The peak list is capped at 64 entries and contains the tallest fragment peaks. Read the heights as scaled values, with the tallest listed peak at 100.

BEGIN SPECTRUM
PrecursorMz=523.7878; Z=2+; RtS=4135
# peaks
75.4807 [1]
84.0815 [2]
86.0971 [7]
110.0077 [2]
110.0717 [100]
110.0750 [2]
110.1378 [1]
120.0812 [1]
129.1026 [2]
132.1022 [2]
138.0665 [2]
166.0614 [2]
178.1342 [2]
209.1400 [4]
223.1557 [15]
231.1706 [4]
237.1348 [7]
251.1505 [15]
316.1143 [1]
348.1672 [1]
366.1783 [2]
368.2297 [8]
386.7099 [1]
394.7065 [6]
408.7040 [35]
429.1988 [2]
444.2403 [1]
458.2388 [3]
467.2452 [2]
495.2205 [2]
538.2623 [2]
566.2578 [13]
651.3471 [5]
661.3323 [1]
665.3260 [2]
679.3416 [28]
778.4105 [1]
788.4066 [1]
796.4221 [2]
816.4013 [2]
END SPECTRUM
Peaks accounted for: y1 at 132.1022 | y2 at 231.1706 | y3 at 368.2297 | y7 at 796.4221 | b2 at 251.1505 | b3 at 366.1783 | b4 at 495.2205 | b5 at 566.2578 | b6 at 679.3416 | b7 at 816.4013 | b7++ at 408.7040 | b8++ at 458.2388 | y7-H2O at 778.4105 | b3-H2O at 348.1672 | b6-H2O at 661.3323 | a2 at 223.1557 | a5 at 538.2623 | a6 at 651.3471 | a7 at 788.4066 | internal HV-CO at 209.1400 | internal HV at 237.1348 | internal DEA at 316.1143 | internal LDEA at 429.1988 | imm L/I at 86.0971 | imm H at 110.0717
Best match: HLDEAIHVL - very high
Modifications: none; Molecular formula: C47H75N13O14; Theoretical neutral mass: 1045.5556 Da; Precursor error: +5.2 ppm; Matched intensity: 90%; Bonds covered: 7 of 8; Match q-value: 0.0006; Species: Homo sapiens; Observed mass: 1045.561 Da; Order taken from the database: H1-L2

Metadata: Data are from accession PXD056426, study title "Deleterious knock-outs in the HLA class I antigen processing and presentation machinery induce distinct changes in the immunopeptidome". organism=Homo sapiens. Sample conditions: strain: HAP1; material: cultured cells; extract: HLA class I immunopeptides (W6/32 immunoprecipitation). Was there a digestion step? No, the peptides were measured without protease treatment. Instrument: Q Exactive HF (fragmentation by HCD).